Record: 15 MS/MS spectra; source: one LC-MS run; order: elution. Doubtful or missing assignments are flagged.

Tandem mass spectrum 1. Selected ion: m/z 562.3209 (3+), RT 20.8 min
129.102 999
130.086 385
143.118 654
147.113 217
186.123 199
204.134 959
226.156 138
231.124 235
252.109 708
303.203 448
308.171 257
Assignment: AVHNPKHEVTVGLVGK
Posterior probability: 0.90
Backbone bonds with an ion: 4 of 15
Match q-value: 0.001
Neutral mass: 1683.941 Da
Ions assigned:
m/z 129.102: y1-H2O
m/z 130.086: y1-NH3
m/z 143.118: a2
m/z 147.113: y1
m/z 186.123: y2-H2O
m/z 204.134: y2
m/z 226.156: int. PK
m/z 252.109: int. HN
m/z 303.203: y3
m/z 308.171: b3

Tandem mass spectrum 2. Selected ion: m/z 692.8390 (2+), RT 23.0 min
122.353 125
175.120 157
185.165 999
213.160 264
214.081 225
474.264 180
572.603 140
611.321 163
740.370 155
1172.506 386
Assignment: IVDSTEEHGLER
Posterior probability: 0.90
Backbone bonds with an ion: 5 of 11
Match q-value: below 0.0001
Neutral mass: 1383.663 Da
Ions assigned:
m/z 175.120: y1
m/z 185.165: a2
m/z 213.160: b2
m/z 474.264: y4
m/z 611.321: y5
m/z 740.370: y6
m/z 1172.506: y10

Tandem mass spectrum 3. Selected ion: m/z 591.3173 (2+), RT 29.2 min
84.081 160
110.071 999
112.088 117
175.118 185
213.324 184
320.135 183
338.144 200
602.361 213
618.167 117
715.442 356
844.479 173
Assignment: EAHEISGALVR
Posterior probability: 0.90
Backbone bonds with an ion: 4 of 10
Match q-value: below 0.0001
Neutral mass: 1180.620 Da
Ions assigned:
m/z 110.071: imm H
m/z 112.088: imm R-NH3
m/z 175.118: y1
m/z 320.135: b3-H2O
m/z 338.144: b3
m/z 602.361: y6
m/z 715.442: y7
m/z 844.479: y8

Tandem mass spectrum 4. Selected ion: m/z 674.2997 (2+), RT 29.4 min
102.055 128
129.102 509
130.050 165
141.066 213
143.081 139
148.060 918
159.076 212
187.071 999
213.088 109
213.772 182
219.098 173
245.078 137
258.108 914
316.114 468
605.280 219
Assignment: ADAADEAVKEEAE
Posterior probability: 0.90
Backbone bonds with an ion: 5 of 12
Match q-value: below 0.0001
Neutral mass: 1346.585 Da
Ions assigned:
m/z 102.055: imm E
m/z 130.050: y1-H2O
m/z 143.081: int. AA
m/z 148.060: y1
m/z 159.076: a2
m/z 187.071: b2
m/z 219.098: y2
m/z 245.078: int. DE
m/z 258.108: b3
m/z 316.114: int. ADE
m/z 605.280: y5

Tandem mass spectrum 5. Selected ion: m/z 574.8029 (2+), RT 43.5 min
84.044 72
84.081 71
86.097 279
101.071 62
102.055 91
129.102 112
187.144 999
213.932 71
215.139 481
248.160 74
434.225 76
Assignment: TLVGAAAMADTK
Posterior probability: 0.90
Backbone bonds with an ion: 3 of 11
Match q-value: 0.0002
Neutral mass: 1147.591 Da
Ions assigned:
m/z 84.081: imm K-NH3
m/z 86.097: imm L/I
m/z 129.102: y1-H2O
m/z 187.144: a2
m/z 215.139: b2
m/z 248.160: y2
m/z 434.225: y4

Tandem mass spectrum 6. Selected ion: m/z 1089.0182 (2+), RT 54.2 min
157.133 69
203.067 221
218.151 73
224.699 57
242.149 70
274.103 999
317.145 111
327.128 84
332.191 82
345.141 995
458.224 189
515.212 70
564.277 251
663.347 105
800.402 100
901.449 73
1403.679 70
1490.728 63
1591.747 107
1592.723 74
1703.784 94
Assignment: SDAAIQTSGGTTWTHVTMNAK
Posterior probability: 0.99
Backbone bonds with an ion: 13 of 20
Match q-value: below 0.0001
Neutral mass: 2176.022 Da
Ions assigned:
m/z 203.067: b2
m/z 218.151: y2
m/z 242.149: int. IQ
m/z 274.103: b3
m/z 317.145: a4
m/z 327.128: b4-H2O
m/z 332.191: y3
m/z 345.141: b4
m/z 458.224: b5
m/z 564.277: y5
m/z 663.347: y6
m/z 800.402: y7
m/z 901.449: y8
m/z 1403.679: y13
m/z 1490.728: y14
m/z 1591.747: y15

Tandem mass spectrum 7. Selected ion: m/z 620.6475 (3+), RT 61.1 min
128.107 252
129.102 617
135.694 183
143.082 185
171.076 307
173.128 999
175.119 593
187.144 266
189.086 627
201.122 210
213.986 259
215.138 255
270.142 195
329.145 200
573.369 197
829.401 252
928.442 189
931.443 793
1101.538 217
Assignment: STVTVGVDGIGSLTTHC[+57.0215]R
Posterior probability: 0.60
Neutral mass: 1858.921 Da
Ions assigned:
m/z 171.076: b2-H2O
m/z 173.128: int. TV-CO
m/z 175.119: y1
m/z 187.144: int. LT-CO
m/z 189.086: b2
m/z 201.122: int. TV
m/z 215.138: int. LT
m/z 270.142: b3-H2O
m/z 329.145: y5-NH3++
m/z 931.443: y8
m/z 1101.538: y10

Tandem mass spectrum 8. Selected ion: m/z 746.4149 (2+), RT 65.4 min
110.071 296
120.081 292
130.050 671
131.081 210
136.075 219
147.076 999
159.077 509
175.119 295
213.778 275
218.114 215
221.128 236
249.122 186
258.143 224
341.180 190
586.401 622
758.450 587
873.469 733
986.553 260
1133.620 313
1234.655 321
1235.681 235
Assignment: SAVTFIDGDKGILR
Posterior probability: 0.99
Backbone bonds with an ion: 8 of 13
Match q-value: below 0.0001
Neutral mass: 1490.815 Da
Ions assigned:
m/z 120.081: imm F
m/z 131.081: a2
m/z 159.077: b2
m/z 175.119: y1
m/z 221.128: int. TF-CO
m/z 249.122: int. TF
m/z 258.143: b3
m/z 341.180: b4-H2O
m/z 586.401: y5
m/z 758.450: y7
m/z 873.469: y8
m/z 986.553: y9
m/z 1133.620: y10
m/z 1234.655: y11

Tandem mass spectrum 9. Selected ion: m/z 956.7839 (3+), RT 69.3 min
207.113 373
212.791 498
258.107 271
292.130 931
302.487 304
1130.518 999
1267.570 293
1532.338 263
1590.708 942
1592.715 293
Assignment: AYGAEVVETATSVPPEHPGSYYSVSDR
Posterior probability: 0.60
Neutral mass: 2867.330 Da
Ions assigned:
m/z 207.113: a2
m/z 258.107: int. GAE
m/z 292.130: b3
m/z 1130.518: y10
m/z 1267.570: y11
m/z 1590.708: y14

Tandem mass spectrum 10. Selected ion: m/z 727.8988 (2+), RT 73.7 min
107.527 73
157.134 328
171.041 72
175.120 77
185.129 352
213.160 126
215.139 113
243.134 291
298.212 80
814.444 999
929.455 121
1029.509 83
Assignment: ALLEVDPGTEAALR
Posterior probability: 0.90
Backbone bonds with an ion: 5 of 13
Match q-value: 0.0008
Neutral mass: 1453.783 Da
Ions assigned:
m/z 157.134: a2
m/z 175.120: y1
m/z 185.129: b2
m/z 215.139: int. LE-CO
m/z 243.134: int. LE
m/z 298.212: b3
m/z 814.444: y8
m/z 929.455: y9

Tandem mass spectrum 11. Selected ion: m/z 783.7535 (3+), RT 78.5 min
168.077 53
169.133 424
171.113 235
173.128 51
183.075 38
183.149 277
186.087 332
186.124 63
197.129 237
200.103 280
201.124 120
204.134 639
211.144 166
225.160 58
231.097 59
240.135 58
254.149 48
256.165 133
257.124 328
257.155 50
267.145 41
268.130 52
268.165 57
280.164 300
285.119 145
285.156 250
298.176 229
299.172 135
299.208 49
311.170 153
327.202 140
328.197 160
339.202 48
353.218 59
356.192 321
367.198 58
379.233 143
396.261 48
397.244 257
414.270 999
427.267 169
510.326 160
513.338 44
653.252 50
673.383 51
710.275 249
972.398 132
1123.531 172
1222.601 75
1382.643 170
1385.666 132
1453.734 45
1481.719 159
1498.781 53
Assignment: VAQGVPVTVLYVGHGDDEVPIGK
Posterior probability: 0.90
Backbone bonds with an ion: 9 of 22
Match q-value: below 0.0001
Neutral mass: 2348.239 Da
Ions assigned:
m/z 171.113: b2
m/z 186.124: y2-H2O
m/z 204.134: y2
m/z 254.149: int. GVP
m/z 257.124: int. AQG
m/z 268.165: int. PIG
m/z 280.164: int. PVT-H2O
m/z 285.156: int. QGV
m/z 298.176: int. PVT
m/z 299.172: b3
m/z 299.208: y3-H2O
m/z 328.197: a4
m/z 353.218: int. GVPV
m/z 356.192: b4
m/z 396.261: y4-H2O
m/z 397.244: y4-NH3
m/z 414.270: y4
m/z 510.326: int. PVTVL
m/z 513.338: y5
m/z 1123.531: y11
m/z 1222.601: y12
m/z 1385.666: y13
m/z 1481.719: y14-NH3

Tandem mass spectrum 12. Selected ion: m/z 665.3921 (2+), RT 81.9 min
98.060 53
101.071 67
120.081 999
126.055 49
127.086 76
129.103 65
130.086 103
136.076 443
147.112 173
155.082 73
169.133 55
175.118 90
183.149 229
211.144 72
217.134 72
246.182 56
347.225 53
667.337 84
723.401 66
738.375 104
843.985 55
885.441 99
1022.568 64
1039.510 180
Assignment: PPITSVQLFTVK
Posterior probability: 0.90
Backbone bonds with an ion: 5 of 11
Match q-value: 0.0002
Neutral mass: 1328.770 Da
Ions assigned:
m/z 101.071: imm Q
m/z 120.081: imm F
m/z 129.103: y1-H2O
m/z 130.086: y1-NH3
m/z 147.112: y1
m/z 183.149: int. PI-CO
m/z 211.144: int. PI
m/z 246.182: y2
m/z 347.225: y3
m/z 723.401: b7
m/z 1022.568: y9
Probably mixed in: SGFGPFASEIYR (2+, m/z 665.83): y1 175.118, y5 667.337, y6 738.375, y7 885.441, y9 1039.510

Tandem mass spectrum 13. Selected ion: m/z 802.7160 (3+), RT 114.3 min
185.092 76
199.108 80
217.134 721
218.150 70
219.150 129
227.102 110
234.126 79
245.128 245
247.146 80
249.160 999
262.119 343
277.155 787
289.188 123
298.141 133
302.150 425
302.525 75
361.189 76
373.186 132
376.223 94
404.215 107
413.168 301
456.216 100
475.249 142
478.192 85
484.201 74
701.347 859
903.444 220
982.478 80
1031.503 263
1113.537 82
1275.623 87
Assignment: YIVFNFDTMPFGATTPEADAAK
Posterior probability: 0.90
Backbone bonds with an ion: 10 of 21
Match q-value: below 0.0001
Neutral mass: 2405.126 Da
Ions assigned:
m/z 199.108: int. TP
m/z 217.134: int. PF-CO
m/z 218.150: y2
m/z 219.150: int. VF-CO
m/z 227.102: int. PE
m/z 234.126: int. FN-CO
m/z 245.128: int. PF
m/z 247.146: int. VF
m/z 249.160: a2
m/z 262.119: int. FN
m/z 277.155: b2
m/z 289.188: y3
m/z 298.141: int. PEA
m/z 302.150: int. PFG
m/z 361.189: int. VFN
m/z 373.186: int. PFGA
m/z 376.223: b3
m/z 404.215: y4
m/z 413.168: int. PEAD
m/z 475.249: y5
m/z 478.192: int. NFDT
m/z 484.201: int. PEADA
m/z 701.347: y7
m/z 903.444: y9
m/z 1031.503: y11
m/z 1113.537: y21-NH3++
m/z 1275.623: y13

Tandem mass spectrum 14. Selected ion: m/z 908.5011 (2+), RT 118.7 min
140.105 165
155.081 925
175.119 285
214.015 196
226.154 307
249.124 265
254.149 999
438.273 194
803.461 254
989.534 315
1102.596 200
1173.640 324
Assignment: EFPGVIALADVSLTVER
Posterior probability: 0.90
Backbone bonds with an ion: 5 of 16
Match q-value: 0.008
Neutral mass: 1814.988 Da
Ions assigned:
m/z 175.119: y1
m/z 249.124: a2
m/z 254.149: int. PGV
m/z 438.273: int. PGVIA
m/z 803.461: y7
m/z 989.534: y9
m/z 1102.596: y10
m/z 1173.640: y11

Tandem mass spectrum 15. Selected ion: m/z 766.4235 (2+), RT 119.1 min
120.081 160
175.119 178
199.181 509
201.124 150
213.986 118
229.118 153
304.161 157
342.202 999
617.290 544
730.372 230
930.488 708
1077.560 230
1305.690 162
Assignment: LLDLFSILPSEER
Posterior probability: 0.98
Backbone bonds with an ion: 7 of 12
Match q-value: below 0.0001
Neutral mass: 1530.832 Da
Ions assigned:
m/z 120.081: imm F
m/z 175.119: y1
m/z 199.181: a2
m/z 201.124: int. SI
m/z 229.118: int. LD
m/z 304.161: y2
m/z 342.202: b3
m/z 617.290: y5
m/z 730.372: y6
m/z 930.488: y8
m/z 1077.560: y9

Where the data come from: The sample material stems from Microbacterium sp. LEw-1055. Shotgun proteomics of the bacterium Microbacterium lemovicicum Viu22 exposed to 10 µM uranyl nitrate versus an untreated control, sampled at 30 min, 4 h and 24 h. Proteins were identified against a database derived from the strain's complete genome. Peptides were produced with trypsin as the protease. What were the spectra measured on? Q Exactive HF.